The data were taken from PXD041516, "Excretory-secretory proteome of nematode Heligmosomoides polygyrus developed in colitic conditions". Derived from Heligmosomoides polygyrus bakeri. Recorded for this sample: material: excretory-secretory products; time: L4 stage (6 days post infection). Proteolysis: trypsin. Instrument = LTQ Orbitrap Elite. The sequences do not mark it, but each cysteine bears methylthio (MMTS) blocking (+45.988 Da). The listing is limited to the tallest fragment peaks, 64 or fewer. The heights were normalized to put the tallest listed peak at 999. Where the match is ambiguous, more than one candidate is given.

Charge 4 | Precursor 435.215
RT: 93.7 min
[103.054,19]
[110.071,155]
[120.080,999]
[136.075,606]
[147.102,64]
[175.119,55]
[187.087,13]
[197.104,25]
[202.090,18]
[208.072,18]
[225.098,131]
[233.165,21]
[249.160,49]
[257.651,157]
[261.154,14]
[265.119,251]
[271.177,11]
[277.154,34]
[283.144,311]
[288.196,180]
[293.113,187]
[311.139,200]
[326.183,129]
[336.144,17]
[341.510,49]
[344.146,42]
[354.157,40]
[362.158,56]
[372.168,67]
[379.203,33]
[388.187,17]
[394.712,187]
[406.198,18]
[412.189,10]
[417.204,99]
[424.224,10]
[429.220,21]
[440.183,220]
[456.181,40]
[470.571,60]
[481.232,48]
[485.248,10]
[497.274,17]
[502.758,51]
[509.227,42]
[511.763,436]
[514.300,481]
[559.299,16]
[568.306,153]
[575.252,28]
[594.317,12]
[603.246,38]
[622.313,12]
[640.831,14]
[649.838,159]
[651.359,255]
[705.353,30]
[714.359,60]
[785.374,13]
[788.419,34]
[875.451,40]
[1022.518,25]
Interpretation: FYEYLFSHHPELR
Confidence: near certain
Molecular formula: C84H112N20O21 | Share of listed intensity explained: 91% | Neutral mass: 1736.831 Da | Residues the ladder does not order: F1-Y2, P10-L12
What each peak is:
mz,ion
110.071,imm H
120.080,imm F
136.075,imm Y
175.119,y1
197.104,internal SH-CO
225.098,internal SH
249.160,internal YL-CO
257.651,y4++
265.119,internal YE-CO
271.177,y2-NH3
277.154,internal YL
283.144,a2
293.113,internal YE
311.139,b2
326.183,y5++
341.510,y8+++
344.146,internal SHH-H2O
354.157,internal FSH-H2O
362.158,internal SHH
372.168,internal FSH
379.203,y9+++
388.187,internal EYL-H2O
394.712,y6++
406.198,internal EYL
412.189,a3
424.224,internal YLF
429.220,y7-H2O++
440.183,b3
456.181,internal YEY
485.248,internal LFSH
497.274,y4-NH3
502.758,y8-H2O++
509.227,internal FSHH
511.763,y8++
514.300,y4
559.299,y9-H2O++
568.306,y9++
575.252,a4
603.246,b4
640.831,y10-H2O++
649.838,y10++
651.359,y5
705.353,y11-H2O++
714.359,y11++
788.419,y6
875.451,y7
1022.518,y8